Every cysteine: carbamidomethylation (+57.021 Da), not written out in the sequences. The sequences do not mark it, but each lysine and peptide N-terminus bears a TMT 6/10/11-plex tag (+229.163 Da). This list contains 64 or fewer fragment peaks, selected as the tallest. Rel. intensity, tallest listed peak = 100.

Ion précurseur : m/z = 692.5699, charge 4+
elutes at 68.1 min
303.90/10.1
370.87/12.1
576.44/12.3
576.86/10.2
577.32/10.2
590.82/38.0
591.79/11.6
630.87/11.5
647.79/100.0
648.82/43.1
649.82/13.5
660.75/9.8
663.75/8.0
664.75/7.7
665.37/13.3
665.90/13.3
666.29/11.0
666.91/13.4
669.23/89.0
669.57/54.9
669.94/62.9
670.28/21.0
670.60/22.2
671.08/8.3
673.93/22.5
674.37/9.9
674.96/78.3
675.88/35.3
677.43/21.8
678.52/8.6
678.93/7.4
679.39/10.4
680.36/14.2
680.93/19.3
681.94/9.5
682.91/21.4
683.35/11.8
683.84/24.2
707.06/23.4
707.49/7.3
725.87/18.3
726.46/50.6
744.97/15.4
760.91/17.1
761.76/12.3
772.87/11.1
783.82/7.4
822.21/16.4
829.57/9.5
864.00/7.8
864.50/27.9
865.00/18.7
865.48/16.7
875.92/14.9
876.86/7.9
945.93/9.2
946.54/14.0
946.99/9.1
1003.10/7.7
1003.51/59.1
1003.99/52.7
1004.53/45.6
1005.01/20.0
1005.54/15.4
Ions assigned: 303.90 y2, 590.82 y5, 647.79 y6, 875.92 y8, 772.87 b12++, 864.50 b14++, 1003.51 b16++, 669.57 b16+++, 726.46 b18+++, 760.91 y7 or y20+++, 591.79 y5 13C, 648.82 y6 13C, 876.86 y8 13C
Possible peptides:
- AGEHFAMFAHN(deam)TLAYDLGGDN(deam)ER 0.60
- AGEHFAMFAHN(deam)TLAYDLGGDNER(cit) 0.10
- something unlisted 0.30

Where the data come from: The sample under study is from Homo sapiens. Experimental condition: material: lens capsule; fraction: 21% acetonitrile elution step. The proteins had been digested by trypsin. Tandem mass spectra were obtained on Orbitrap Fusion by means of CID fragmentation. Expect fragment mass errors of up to 0.5 m/z.